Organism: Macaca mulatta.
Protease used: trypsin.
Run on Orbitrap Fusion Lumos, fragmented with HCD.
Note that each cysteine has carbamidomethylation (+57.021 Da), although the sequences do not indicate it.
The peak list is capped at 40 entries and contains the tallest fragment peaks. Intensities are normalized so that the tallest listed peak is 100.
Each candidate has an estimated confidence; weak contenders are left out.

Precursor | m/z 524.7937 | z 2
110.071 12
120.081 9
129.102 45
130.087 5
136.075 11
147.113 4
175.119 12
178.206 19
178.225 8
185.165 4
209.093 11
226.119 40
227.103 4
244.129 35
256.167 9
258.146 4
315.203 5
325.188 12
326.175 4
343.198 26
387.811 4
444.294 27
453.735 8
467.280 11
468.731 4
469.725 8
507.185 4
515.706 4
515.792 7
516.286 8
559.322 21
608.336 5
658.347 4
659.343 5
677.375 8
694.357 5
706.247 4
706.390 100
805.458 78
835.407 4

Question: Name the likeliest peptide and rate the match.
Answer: DKVFDGLVR
Confidence: confident, 99%

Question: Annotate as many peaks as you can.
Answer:
immonium F 120.081
y1 175.119
b2-H2O 226.119
b2-NH3 227.103
b2 244.129
a3 315.203
b3-H2O 325.188
b3-NH3 326.175
b3 343.198
y4 444.294
y8(2+) 467.280
prec-H2O(2+) 515.792
prec-NH3(2+) 516.286
y5 559.322
y6 706.390
y7 805.458

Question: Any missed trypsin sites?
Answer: 1 (after K2).